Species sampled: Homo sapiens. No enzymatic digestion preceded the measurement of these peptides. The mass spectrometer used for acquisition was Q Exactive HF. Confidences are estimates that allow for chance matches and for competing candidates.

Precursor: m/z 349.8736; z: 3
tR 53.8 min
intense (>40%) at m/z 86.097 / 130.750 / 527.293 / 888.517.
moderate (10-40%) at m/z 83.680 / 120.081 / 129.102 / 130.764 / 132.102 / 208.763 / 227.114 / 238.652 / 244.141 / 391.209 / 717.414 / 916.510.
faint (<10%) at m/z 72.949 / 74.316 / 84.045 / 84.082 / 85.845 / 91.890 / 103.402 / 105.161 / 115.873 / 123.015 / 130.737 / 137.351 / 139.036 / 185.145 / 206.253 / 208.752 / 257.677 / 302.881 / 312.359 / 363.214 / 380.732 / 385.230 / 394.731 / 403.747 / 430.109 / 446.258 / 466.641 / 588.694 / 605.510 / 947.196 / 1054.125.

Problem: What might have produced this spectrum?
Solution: SRFLGRAQL
Match confidence: 99%

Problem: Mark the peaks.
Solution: L/I immonium = 86.097, a8 = 888.517, y5-NH3 = 527.293, b6 = 717.414, b2 = 244.141, b8 = 916.510, b3 = 391.209, F immonium = 120.081, b2-NH3 = 227.114, y1 = 132.102, a3 = 363.214, Q-NH3 immonium = 84.045, b7^2 = 394.731

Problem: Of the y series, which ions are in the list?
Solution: y1.